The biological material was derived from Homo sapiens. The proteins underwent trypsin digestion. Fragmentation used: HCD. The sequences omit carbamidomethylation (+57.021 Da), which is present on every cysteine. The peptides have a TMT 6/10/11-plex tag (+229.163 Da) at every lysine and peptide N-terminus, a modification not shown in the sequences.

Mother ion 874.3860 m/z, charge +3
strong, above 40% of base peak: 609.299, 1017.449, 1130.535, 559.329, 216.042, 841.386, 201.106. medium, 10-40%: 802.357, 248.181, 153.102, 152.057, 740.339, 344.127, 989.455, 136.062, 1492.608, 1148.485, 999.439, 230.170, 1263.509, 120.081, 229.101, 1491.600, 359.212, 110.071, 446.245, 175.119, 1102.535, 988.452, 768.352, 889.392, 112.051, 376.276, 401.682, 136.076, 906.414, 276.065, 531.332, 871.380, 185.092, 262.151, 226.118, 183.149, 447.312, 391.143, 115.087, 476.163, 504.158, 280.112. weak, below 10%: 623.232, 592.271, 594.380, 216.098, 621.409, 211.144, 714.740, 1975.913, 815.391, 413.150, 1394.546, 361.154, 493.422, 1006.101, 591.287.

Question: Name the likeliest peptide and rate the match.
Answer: ESLY(+79.97)SQLPMDCFTMPSYSR, 0.99

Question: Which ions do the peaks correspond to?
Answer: 609.299 [y5+], 1017.449 [b6+], 1130.535 [b7+], 559.329 [b3+], 216.042 [Imm-Y(ph)], 841.386 [y7+], 201.106 [internal PM-CO], 802.357 [b4+], 740.339 [y6+], 344.127 [internal PMD], 989.455 [a6+], 1492.608 [y12+ iso1], 1148.485 [y9+], 999.439 [b6-H2O+], 230.170 [intact tag], 1263.509 [y10+], 120.081 [Imm-F], 229.101 [internal PM], 1491.600 [y12+], 359.212 [b1+], 446.245 [b2+], 175.119 [y1+], 1102.535 [a7+], 988.452 [y8+], 889.392 [b5+], 136.076 [Imm-Y], 276.065 [internal DC], 531.332 [a3+], 871.380 [b5-H2O+], 185.092 [internal PS], 262.151 [y2+], 183.149 [internal LP-CO], 504.158 [internal PMDC], 592.271 [y5-NH3+], 216.098 [internal SQ], 211.144 [internal LP], 1394.546 [y11+], 591.287 [y5-H2O+]

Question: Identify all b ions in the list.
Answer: b1, b2, b3, b4, b5, b6 and b7.

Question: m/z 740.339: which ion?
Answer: The ion y6+ accounts for m/z 740.339: the last 6 residues (MPSYSR), charge 1+.

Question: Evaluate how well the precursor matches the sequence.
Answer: The mass error is +4.2 ppm, as the calculated m/z is 874.3823.